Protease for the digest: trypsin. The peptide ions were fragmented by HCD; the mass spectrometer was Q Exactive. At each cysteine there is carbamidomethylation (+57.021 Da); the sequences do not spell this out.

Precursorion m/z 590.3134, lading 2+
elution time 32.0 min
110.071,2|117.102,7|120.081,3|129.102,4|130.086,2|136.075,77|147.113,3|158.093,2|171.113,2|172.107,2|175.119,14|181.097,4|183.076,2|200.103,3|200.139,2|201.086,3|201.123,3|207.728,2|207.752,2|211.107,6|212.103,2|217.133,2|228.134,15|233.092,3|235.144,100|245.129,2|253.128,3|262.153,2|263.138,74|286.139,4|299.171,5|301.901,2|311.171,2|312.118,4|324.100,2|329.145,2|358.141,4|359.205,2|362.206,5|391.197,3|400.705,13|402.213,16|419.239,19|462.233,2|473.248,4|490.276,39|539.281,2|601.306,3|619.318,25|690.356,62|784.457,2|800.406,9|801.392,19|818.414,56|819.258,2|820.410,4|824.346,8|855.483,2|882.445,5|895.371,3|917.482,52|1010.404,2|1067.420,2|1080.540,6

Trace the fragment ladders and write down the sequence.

Precursor (2+) at m/z 590.3134: neutral mass 1178.612 Da.

y ladder, starting at 19.018 for water plus a proton, read from the C-terminus:
y1 175.119: +156.101 = R
y3 419.239: +244.120 = a gap, perhaps F + P, or L/I + M
y4 490.276: +71.037 = A
y5 619.318: +129.042 = E
y7 818.414: +199.096 = a gap, perhaps A + Q
y8 917.482: +99.068 = V
y9 1080.540: +163.058 = Y
From the last y ion to the whole peptide (MH+): 99.08 = V

The b series goes from the N-terminus, and its starting value is a proton (1.007):
b2 263.138: +262.131 = a gap, perhaps V + Y
b3 362.206: +99.068 = V

Together the steps give VYV[gap 199.096]EA[gap 244.120]R, with each open stretch written as its mass.

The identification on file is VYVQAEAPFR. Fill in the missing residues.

- QA: calculated 199.096, observed 199.096
- PF: calculated 244.121, observed 244.120
Total: 1178.608 Da calculated, 1178.612 Da from the precursor.

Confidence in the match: 0.99
Marked peaks:
mz,ion
120.081,F immonium
136.075,Y immonium
158.093,y1-NH3
172.107,int QA-CO
175.119,y1
183.076,int AE-H2O
200.103,int QA
200.139,int VQ-CO
201.086,int AE
228.134,int VQ
235.144,a2
245.129,b2-H2O
263.138,b2
299.171,int VQA
329.145,int QAE
362.206,b3
391.197,int YVQ
400.705,y7-H2O^2
402.213,y3-NH3
419.239,y3
462.233,int YVQA
490.276,y4
601.306,y5-H2O
619.318,y5
800.406,y7-H2O
801.392,y7-NH3
818.414,y7
917.482,y8
1080.540,y9